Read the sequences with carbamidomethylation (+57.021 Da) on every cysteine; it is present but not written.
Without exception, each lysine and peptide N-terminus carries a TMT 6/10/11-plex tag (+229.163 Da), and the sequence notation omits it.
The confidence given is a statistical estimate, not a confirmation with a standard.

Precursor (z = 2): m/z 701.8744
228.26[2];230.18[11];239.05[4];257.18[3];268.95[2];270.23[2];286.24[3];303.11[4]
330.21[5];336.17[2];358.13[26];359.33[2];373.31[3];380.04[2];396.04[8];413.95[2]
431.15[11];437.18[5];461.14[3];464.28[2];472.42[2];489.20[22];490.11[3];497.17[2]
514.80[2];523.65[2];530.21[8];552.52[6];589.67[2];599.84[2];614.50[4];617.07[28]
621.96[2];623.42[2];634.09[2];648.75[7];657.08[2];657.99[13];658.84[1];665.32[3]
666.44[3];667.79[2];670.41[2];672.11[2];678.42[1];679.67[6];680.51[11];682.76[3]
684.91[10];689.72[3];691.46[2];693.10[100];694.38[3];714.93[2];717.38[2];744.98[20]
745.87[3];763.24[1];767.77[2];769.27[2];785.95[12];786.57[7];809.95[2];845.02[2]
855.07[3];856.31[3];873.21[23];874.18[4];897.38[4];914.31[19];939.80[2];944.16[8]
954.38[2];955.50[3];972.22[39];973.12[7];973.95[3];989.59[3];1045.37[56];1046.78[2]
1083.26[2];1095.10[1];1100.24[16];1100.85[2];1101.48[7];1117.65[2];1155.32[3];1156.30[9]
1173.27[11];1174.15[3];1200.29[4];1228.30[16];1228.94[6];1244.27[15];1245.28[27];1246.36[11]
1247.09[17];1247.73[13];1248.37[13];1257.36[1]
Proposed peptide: QMQQQVQQR
Confidence: 99%
Could also be: -
Share of listed intensity explained: 57%
Backbone bonds with an ion: 8 of 8
Source protein: Nuclear receptor coactivator 2 (Ncoa2, Q61026)
Position in protein: 1251-1259
Protein's organism: Mus musculus
Identified fragments: p-H2O++ 693.10, y(8)+ 1045.37, b(6)+ 972.22, b(3)+ 617.07, b(1)+ 358.13, b(5)+ 873.21, b(2)+ 489.20, b(4)+ 744.98, y(7)+ 914.31, b(8)+ 1228.30, b(7)+ 1100.24, y(5)+ 657.99, y(6)+ 785.95, y(3)+ 431.15, y(4)+ 530.21, b(6)+ isotope 973.12, b(5)+ isotope 874.18, y(2)+ 303.11, b(5)-H2O+ 855.07, b(2)+ isotope 490.11, b(4)+ isotope 745.87, a(2)+ 461.14, y(3)-NH3+ 413.95, b(1)+ isotope 359.33, y(5)+ isotope 658.84

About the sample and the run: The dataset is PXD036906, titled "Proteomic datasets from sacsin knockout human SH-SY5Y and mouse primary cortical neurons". Sample from Mus musculus. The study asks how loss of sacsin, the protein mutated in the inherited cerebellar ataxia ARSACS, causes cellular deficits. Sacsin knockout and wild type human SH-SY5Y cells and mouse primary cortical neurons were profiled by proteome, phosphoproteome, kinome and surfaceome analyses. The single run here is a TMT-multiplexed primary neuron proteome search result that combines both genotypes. The digestion used trypsin. Precursors were fragmented using CID. The fragment scans are low resolution (about ±0.5 m/z).